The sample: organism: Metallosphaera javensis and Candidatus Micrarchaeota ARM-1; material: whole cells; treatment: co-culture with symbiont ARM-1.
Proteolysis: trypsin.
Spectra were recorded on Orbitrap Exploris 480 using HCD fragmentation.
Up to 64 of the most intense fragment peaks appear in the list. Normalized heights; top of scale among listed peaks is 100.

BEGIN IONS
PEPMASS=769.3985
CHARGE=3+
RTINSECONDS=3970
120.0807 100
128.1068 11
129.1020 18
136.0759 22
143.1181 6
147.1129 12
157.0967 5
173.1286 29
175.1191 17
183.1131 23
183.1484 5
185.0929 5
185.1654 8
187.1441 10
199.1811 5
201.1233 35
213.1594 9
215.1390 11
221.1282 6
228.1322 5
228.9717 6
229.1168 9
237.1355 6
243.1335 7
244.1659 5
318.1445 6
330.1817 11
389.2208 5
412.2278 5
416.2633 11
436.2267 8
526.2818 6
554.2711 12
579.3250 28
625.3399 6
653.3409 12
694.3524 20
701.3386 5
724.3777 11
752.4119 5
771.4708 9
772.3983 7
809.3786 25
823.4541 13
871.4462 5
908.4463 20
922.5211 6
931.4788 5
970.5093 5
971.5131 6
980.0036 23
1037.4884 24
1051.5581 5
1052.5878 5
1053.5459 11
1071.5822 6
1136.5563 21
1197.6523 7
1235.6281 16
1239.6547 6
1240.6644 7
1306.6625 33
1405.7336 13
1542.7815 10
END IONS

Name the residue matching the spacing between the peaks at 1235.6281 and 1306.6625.
A difference of 71.0344 is observed; it matches alanine (A), residue mass 71.0371.

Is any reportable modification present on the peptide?
None to report.

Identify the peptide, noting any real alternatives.
VTFPYGVHVAVVEVDDYGIAR [very high]

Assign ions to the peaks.
175.1191 -> y(1); 416.2633 -> y(4); 579.3250 -> y(5); 694.3524 -> y(6); 809.3786 -> y(7); 908.4463 -> y(8); 1037.4884 -> y(9); 1136.5563 -> y(10); 1235.6281 -> y(11); 1306.6625 -> y(12); 1405.7336 -> y(13); 1542.7815 -> y(14); 931.4788 -> y(17)^2+; 980.0036 -> y(18)^2+; 1053.5459 -> y(19)^2+; 201.1233 -> b(2); 183.1131 -> b(2)-H2O; 330.1817 -> b(3)-H2O; 173.1286 -> a(2); 129.1020 -> internal GV-CO; 157.0967 -> internal GV; 229.1168 -> internal VE; 237.1355 -> internal VH; 318.1445 -> internal PYG; 554.2711 -> internal PYGVH; 653.3409 -> internal PYGVHV; 120.0807 -> immonium F; 136.0759 -> immonium Y

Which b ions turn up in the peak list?
b2.

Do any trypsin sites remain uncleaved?
The peptide contains none.